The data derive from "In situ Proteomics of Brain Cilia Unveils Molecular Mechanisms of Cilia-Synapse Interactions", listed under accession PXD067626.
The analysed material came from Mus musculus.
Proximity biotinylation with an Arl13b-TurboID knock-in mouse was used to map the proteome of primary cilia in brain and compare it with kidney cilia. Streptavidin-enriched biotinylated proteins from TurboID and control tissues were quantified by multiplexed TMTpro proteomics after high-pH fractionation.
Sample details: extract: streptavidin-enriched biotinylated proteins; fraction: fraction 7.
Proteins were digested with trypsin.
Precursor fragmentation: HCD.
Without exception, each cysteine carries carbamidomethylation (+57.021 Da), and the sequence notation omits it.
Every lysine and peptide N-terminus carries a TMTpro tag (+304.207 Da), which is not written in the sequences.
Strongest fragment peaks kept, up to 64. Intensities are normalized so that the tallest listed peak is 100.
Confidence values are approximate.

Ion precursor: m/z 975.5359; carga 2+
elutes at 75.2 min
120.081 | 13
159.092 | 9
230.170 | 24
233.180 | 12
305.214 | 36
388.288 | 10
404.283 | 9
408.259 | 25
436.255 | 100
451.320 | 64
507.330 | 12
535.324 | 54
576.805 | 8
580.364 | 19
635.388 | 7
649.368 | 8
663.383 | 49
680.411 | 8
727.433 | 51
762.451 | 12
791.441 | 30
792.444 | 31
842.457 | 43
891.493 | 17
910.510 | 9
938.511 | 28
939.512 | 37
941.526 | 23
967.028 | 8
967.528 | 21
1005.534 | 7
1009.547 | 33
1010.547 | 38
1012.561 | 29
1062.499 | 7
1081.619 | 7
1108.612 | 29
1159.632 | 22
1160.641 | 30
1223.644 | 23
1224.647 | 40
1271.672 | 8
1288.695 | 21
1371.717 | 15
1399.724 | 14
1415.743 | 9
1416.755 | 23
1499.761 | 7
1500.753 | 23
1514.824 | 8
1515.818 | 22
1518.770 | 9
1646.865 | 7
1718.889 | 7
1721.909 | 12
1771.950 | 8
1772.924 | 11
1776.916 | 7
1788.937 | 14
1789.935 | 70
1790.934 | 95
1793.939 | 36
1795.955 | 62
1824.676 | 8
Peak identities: 451.320 = y(1) +K | 580.364 = y(2) +E | 727.433 = y(3) +F | 842.457 = y(4) +D | 941.526 = y(5) +V | 1012.561 = y(6) +A | 1159.632 = y(7) +F | 1415.743 = y(9) +QQ | 1514.824 = y(10) +V | 436.255 = b(1) +M | 535.324 = b(2) +V | 663.383 = b(3) +Q | 791.441 = b(4) +Q | 938.511 = b(5) +F | 1009.547 = b(6) +A | 1108.612 = b(7) +V | 1223.644 = b(8) +D | 1499.761 = b(10) +FE | 408.259 = a(1) | 507.330 = a(2) | 635.388 = a(3) | 910.510 = a(5) | 967.028 = parent-NH3 2+ | 120.081 = F immonium | 305.214 = intact tag | 1010.547 = b(6) iso1 | 1160.641 = y(7) iso1
Top candidate: MVQQFAVDFEK
ID confidence: 0.99
Mods: only the fixed ones; Elemental formula: C77[13C]14H142N16[15N]4O24S; Calculated mass: 1949.0578 Da; Precursor error: -0.3 ppm; Backbone bonds with an ion: 10 of 10; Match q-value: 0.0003; Observed mass: 1949.057 Da; Order not shown by the fragments: none